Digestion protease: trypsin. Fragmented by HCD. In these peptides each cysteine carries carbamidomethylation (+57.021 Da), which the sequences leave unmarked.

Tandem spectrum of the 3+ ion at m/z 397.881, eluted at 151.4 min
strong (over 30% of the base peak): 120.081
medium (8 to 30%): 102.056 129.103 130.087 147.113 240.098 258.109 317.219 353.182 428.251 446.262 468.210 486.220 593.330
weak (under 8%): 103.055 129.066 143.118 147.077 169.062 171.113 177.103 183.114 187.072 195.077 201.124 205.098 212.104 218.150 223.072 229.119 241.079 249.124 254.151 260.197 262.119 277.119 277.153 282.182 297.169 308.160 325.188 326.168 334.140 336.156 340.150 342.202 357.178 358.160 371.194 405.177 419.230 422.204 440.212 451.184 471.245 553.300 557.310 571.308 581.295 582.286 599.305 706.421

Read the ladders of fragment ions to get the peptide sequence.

Precursor m/z 397.881 at 3+ works out to 1190.621 Da neutral mass.

The y ions, taken from the C-terminus, build up from water plus a proton (19.018):
y1 147.113: +128.095 = K
y2 260.197: +113.084 = L/I
y3 317.219: +57.022 = G
y4 446.262: +129.043 = E
y5 593.330: +147.068 = F
y6 706.421: +113.091 = L/I
Between the last y ion and the whole peptide (MH+): 485.21 = a gap that this step does not resolve

b ladder from the N-terminus, baseline proton = 1.007:
b2 258.109: +257.102 = a gap consistent with A + W, or C(+57.02) + P, or E + Q
b3 371.194: +113.085 = L/I
b4 486.220: +115.026 = D
b5 599.305: +113.085 = L/I

Reading, N- to C-terminus: [257.102 Da]LDLFEGLK (unresolved stretches are given as masses). Any L could be I.

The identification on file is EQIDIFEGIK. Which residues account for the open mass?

EQ accounts for the 257.102 gap (calc. 257.101).
Its calculated mass is 1190.618 Da, and the precursor gives 1190.621.

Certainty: 0.99
Peak assignments: {"147.113": "y1", "260.197": "y2", "317.219": "y3", "446.262": "y4", "593.330": "y5", "297.169": "y5 2+", "706.421": "y6", "258.109": "b2", "371.194": "b3", "486.220": "b4", "599.305": "b5", "129.103": "y1-H2O", "130.087": "y1-NH3", "428.251": "y4-H2O", "240.098": "b2-H2O", "241.079": "b2-NH3", "353.182": "b3-H2O", "468.210": "b4-H2O", "581.295": "b5-H2O", "102.056": "a1", "571.308": "a5", "143.118": "internal-GI-CO", "169.062": "internal-EG-H2O", "171.113": "internal-GI", "187.072": "internal-EG", "201.124": "internal-ID-CO", "229.119": "internal-ID", "249.124": "internal-FE-CO", "277.119": "internal-FE", "334.140": "internal-FEG", "342.202": "internal-IDI", "357.178": "internal-QID", "120.081": "Imm-F"}